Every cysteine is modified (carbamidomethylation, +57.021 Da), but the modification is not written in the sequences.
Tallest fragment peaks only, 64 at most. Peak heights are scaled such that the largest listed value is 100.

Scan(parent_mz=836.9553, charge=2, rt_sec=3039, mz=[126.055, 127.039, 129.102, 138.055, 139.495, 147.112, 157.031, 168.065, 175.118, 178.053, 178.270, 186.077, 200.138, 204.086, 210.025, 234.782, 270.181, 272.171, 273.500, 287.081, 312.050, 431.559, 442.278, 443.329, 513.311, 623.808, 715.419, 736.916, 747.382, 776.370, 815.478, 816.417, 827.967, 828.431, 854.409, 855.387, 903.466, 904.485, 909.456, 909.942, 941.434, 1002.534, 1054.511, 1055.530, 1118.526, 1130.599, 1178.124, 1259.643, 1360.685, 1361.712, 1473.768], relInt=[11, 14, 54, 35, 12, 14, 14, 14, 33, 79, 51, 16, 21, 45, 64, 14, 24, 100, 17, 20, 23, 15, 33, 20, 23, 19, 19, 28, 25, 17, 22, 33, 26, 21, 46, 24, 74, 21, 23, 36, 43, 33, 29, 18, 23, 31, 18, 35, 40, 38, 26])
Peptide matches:
- AKLTEQVFNEAPGIR | very high
Theoretical neutral mass: 1671.8944 Da | Share of listed intensity explained: 24% | Bonds covered: 9 of 14 | Organism: Mus musculus | Stretches of unproven order: A1-K2, F8-E10, P12-I14
Fragment annotation: [(903.466, "y8"), (1360.685, "y12"), (1259.643, "y11"), (442.278, "y4"), (1002.534, "y9"), (175.118, "y1"), (1130.599, "y10"), (1473.768, "y13"), (513.311, "y5"), (828.431, "prec-NH3^2"), (200.138, "b2")]

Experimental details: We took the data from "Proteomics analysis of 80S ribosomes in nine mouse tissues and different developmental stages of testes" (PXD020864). Sample origin: Mus musculus. Conditions of this sample: material: liver; time: adult; extract: 80S ribosome (monosome) proteins. Proteolysis: trypsin. Instrument used: Orbitrap Fusion Lumos. Fragmentation used: HCD.